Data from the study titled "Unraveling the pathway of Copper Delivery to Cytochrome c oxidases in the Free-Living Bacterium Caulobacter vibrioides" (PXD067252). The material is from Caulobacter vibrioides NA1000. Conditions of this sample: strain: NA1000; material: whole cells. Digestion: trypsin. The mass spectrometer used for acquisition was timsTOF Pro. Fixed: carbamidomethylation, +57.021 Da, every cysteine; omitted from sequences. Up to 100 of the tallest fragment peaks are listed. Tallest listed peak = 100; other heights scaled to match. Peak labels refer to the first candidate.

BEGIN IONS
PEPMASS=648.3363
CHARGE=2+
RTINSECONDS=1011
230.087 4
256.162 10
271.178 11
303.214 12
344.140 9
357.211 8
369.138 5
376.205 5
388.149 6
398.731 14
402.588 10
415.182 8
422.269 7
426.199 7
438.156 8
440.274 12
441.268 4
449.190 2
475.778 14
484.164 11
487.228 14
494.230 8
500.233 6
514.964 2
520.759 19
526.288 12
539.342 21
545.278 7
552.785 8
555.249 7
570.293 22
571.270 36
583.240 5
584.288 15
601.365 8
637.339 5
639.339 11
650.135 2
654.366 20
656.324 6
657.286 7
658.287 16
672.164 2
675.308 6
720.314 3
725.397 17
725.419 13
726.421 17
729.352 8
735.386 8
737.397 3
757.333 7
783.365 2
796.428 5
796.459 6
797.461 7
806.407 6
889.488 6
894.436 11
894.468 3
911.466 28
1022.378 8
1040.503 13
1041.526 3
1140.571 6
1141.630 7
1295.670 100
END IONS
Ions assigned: 303.214 = y2; 440.274 = y3; 539.342 = y4; 654.366 = y5; 725.397 = y6; 796.428 = y7; 398.731 = y7^2; 911.466 = y8; 1040.503 = y9; 520.759 = y9^2; 570.293 = y10^2; 256.162 = b3; 500.233 = b5; 571.270 = b6; 757.333 = b8; 637.339 = y5-NH3; 894.436 = y8-NH3; 639.339 = prec-H2O^2; 1295.670 = prec; 415.182 = internal-VEDA
Peptide candidates:
1) GVVEDAADVHRK (very high)
Modifications: none | Chemical formula: C54H90N18O19 | Calculated monoisotopic mass: 1294.6630 Da | Precursor error: -3.8 ppm | Share of listed intensity explained: 52% | Bonds covered: 9 of 11 | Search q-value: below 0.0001 | Protein's organism: Caulobacter vibrioides | Observed mass: 1294.658 Da | Residues the ladder does not order: G1-V2, R11-K12